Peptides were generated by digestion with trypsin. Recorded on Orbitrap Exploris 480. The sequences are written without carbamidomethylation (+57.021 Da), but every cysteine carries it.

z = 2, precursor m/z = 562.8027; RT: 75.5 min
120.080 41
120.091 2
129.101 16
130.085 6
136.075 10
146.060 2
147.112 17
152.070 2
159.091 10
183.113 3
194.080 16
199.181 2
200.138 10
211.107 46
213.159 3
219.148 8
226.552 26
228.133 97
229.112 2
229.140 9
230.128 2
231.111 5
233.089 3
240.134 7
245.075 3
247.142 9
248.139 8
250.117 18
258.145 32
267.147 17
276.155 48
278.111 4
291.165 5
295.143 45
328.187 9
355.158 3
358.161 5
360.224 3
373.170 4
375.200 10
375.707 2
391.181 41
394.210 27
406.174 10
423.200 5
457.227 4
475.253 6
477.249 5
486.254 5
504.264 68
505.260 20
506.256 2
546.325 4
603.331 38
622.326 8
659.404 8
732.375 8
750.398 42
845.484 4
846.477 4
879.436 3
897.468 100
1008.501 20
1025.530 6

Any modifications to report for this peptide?
No, there is none to report.

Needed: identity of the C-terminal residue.
Lysine, symbol K.

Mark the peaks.
147.112 (y1), 276.155 (y2), 391.181 (y3), 504.264 (y4), 603.331 (y5), 750.398 (y6), 375.707 (y6^2), 897.468 (y7), 1025.530 (y8), 228.133 (b2), 375.200 (b3), 129.101 (y1-H2O), 130.085 (y1-NH3), 258.145 (y2-H2O), 373.170 (y3-H2O), 486.254 (y4-H2O), 1008.501 (y8-NH3), 211.107 (b2-NH3), 200.138 (a2), 213.159 (internal VL), 219.148 (internal FV-CO), 245.075 (internal DE), 247.142 (internal FV), 267.147 (internal FF-CO), 295.143 (internal FF), 328.187 (internal VLD), 358.161 (internal LDE), 360.224 (internal FVL), 394.210 (internal FFV), 423.200 (internal QFF), 457.227 (internal VLDE), 475.253 (internal FVLD), 120.080 (imm. F)

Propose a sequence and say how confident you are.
{"VQFFVLDEK": "99%"}
Likely co-fragmented peptide: NYWLAAISGK, charge 2, m/z 561.80; its peaks: 278.111 (b2), 291.165 (y3), 546.325 (y6), 659.404 (y7), 845.484 (y8)